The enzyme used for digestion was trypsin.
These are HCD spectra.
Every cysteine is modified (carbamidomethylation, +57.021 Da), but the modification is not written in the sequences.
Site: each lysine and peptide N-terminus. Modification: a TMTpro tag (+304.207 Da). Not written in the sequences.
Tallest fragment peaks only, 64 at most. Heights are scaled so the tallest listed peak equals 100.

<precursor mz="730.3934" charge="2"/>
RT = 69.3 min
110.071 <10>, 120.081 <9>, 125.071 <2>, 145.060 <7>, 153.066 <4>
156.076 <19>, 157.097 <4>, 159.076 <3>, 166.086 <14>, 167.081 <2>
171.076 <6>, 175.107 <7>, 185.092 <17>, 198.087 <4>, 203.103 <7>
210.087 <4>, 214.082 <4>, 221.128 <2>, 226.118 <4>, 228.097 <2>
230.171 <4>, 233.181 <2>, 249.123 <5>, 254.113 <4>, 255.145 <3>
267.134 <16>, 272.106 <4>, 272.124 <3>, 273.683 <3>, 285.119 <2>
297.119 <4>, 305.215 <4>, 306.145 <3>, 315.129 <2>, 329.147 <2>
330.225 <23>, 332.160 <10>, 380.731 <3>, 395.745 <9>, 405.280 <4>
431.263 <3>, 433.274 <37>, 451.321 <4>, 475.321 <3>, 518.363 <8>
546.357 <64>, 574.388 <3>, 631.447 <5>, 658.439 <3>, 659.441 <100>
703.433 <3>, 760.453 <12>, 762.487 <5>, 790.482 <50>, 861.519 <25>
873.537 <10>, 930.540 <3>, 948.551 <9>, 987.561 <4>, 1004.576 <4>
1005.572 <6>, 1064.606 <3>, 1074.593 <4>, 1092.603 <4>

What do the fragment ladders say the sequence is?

Charge 2+ and m/z 730.3934 put the neutral mass of the precursor at 1458.772 Da.

From a start of one proton (1.007), the b ions read from the N-terminal end:
b1 433.274: +432.267 = Q with the terminal +304.21
b2 546.357: +113.083 = L/I
b3 659.441: +113.084 = L/I
b4 790.482: +131.041 = M
b5 861.519: +71.037 = A
b6 948.551: +87.032 = S
b7 1005.572: +57.021 = G
b8 1092.603: +87.031 = S
From the final b ion to the full peptide (MH+, water subtracted): 349.17 = residues not identified by this step

So far the sequence reads QLLMASGS{349.17}, with masses in place of the unread parts. Read L as L or I.

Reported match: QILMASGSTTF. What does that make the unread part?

349.17: TTF, 349.164 by calculation
Whole peptide: calculated 1458.771 Da, measured 1458.772.

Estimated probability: 99%
Ions assigned:
120.081: immonium F
145.060: internal SG
159.076: internal AS
166.086: y1
175.107: internal TT-CO
185.092: internal TT-H2O
203.103: internal TT
249.123: y2-H2O
267.134: y2
305.215: cleaved tag
405.280: a1
433.274: b1
518.363: a2
546.357: b2
631.447: a3
659.441: b3
762.487: a4
790.482: b4
861.519: b5
930.540: b6-H2O
948.551: b6
987.561: b7-H2O
1005.572: b7
1064.606: a8
1074.593: b8-H2O
1092.603: b8